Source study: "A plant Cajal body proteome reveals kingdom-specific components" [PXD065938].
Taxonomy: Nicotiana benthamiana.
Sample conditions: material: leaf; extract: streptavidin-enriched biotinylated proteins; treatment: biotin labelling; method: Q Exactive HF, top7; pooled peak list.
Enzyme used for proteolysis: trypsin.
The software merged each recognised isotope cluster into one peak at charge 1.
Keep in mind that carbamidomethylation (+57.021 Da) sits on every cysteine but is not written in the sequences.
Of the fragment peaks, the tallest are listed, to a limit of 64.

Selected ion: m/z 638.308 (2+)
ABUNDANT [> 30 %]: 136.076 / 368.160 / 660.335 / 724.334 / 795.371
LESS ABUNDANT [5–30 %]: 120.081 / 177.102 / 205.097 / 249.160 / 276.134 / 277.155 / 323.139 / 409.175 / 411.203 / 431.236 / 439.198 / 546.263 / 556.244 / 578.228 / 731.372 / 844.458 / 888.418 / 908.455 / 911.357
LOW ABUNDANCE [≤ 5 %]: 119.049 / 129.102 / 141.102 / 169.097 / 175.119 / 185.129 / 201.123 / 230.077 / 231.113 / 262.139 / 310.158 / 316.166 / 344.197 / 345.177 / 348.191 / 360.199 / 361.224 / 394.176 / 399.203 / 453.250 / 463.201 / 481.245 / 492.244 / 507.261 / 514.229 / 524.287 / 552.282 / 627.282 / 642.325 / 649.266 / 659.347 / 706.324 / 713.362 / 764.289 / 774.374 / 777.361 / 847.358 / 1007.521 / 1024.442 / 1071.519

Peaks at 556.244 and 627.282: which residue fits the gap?
Observed 71.038, residue mass 71.037, matched to alanine (A).

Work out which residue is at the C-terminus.
Lysine (K).

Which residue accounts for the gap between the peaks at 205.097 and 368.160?
gap=163.063; residue=tyrosine (Y); residue mass=163.063

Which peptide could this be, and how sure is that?
GFYIAPAFM[Oxidation]DK (confidence 0.99)

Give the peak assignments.
m/z 262.139: y2
m/z 409.175: y3
m/z 556.244: y4
m/z 627.282: y5
m/z 724.334: y6
m/z 795.371: y7
m/z 908.455: y8
m/z 1071.519: y9
m/z 205.097: b2
m/z 368.160: b3
m/z 481.245: b4
m/z 552.282: b5
m/z 129.102: y1-H2O
m/z 345.177: y3-CH4SO
m/z 492.244: y4-CH4SO
m/z 660.335: y6-CH4SO
m/z 706.324: y6-H2O
m/z 731.372: y7-CH4SO
m/z 777.361: y7-H2O
m/z 844.458: y8-CH4SO
m/z 1007.521: y9-CH4SO
m/z 177.102: a2
m/z 453.250: a4
m/z 524.287: a5
m/z 141.102: int AP-CO
m/z 169.097: int AP
m/z 185.129: int IA
m/z 249.160: int YI-CO
m/z 277.155: int YI
m/z 316.166: int PAF
m/z 348.191: int YIA
m/z 463.201: int PAFM[Oxidation]
m/z 578.228: int PAFM[Oxidation]D
m/z 120.081: imm F
m/z 136.076: imm Y

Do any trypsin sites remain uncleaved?
None were missed.

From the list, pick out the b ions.
b2, b3, b4 and b5.